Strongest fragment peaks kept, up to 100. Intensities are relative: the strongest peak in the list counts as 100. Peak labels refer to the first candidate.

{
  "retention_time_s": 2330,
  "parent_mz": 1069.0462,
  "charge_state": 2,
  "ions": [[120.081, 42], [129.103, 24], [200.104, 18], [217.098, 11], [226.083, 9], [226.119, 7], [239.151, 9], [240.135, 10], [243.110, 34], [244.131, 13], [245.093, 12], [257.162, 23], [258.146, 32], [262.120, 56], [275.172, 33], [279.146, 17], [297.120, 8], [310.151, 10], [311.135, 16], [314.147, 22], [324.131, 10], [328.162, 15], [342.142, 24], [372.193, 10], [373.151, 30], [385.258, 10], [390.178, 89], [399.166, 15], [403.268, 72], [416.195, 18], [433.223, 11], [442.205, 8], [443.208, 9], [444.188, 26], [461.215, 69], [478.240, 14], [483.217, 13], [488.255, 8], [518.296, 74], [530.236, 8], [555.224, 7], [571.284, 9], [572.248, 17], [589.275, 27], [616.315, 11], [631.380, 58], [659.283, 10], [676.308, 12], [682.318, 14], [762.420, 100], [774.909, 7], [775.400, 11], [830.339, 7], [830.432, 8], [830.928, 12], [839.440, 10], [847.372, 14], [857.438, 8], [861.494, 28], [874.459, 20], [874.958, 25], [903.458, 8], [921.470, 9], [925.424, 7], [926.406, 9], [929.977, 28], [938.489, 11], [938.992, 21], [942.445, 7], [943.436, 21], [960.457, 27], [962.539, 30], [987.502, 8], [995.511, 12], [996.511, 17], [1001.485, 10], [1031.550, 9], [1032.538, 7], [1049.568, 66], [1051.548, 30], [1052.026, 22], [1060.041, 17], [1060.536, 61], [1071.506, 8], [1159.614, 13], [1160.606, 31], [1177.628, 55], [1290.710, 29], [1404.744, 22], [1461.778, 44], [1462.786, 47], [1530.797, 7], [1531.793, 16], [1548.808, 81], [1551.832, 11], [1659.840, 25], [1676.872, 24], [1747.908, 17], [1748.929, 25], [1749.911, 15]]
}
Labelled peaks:
* 275.172 = y2 +QK
* 403.268 = y3 +K
* 518.296 = y4 +D
* 631.380 = y5 +L
* 762.420 = y6 +M
* 861.494 = y7 +V
* 962.539 = y8 +T
* 1049.568 = y9 +S
* 1177.628 = y10 +Q
* 1290.710 = y11 +I
* 1404.744 = y12 +N
* 1461.778 = y13 +G
* 1548.808 = y14 +S
* 774.909 = y14^2
* 1676.872 = y15 +Q
* 1747.908 = y16 +A
* 874.459 = y16^2
* 938.489 = y17^2 +Q
* 995.511 = y18^2 +N
* 262.120 = b2 +FN
* 390.178 = b3 +Q
* 461.215 = b4 +A
* 589.275 = b5 +Q
* 676.308 = b6 +S
* 847.372 = b8 +GN
* 960.457 = b9 +I
* 129.103 = y1-H2O
* 257.162 = y2-H2O
* 258.146 = y2-NH3
* 385.258 = y3-H2O
* 1031.550 = y9-H2O
* 1032.538 = y9-NH3
* 1159.614 = y10-H2O
* 1160.606 = y10-NH3
* 1530.797 = y14-H2O
* 1531.793 = y14-NH3
* 1659.840 = y15-NH3
* 830.432 = y15-NH3^2
* 929.977 = y17-NH3^2
* 245.093 = b2-NH3
* 373.151 = b3-NH3
* 443.208 = b4-H2O
* 444.188 = b4-NH3
* 572.248 = b5-NH3
* 659.283 = b6-NH3
* 830.339 = b8-NH3
* 942.445 = b9-H2O
* 943.436 = b9-NH3
* 433.223 = a4
* 1060.041 = prec-H2O^2
* 1060.536 = prec-NH3^2
* 200.104 = internal-QA
* 243.110 = internal-NQ
* 244.131 = internal-DK
* 314.147 = internal-NQA
* 328.162 = internal-QAQ
* 442.205 = internal-NQAQ
* 488.255 = internal-MLDK
* 120.081 = imm(F)
* 830.928 = y15-NH3^2 iso1
* 874.958 = y16^2 iso1
* 938.992 = y17^2 iso1
* 1462.786 = y13 iso1
Top candidate: FNQAQSGNIQSTVMLDKQK, probability 0.99
Modifications: none | Formula: C90H149N27O31S | Precursor mass error: +6.8 ppm | Explained intensity: 80% | Bond coverage: 17 of 18 | Protein match: Signal transducer and activator of transcription 1-alpha/beta (STAT1, P42224) | Protein's organism: Homo sapiens | Measured neutral mass: 2136.078 Da | Residues the ladder does not order: Q18-K19

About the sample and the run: Derived from Homo sapiens. The peptides result from digestion with trypsin. Fragmented by HCD.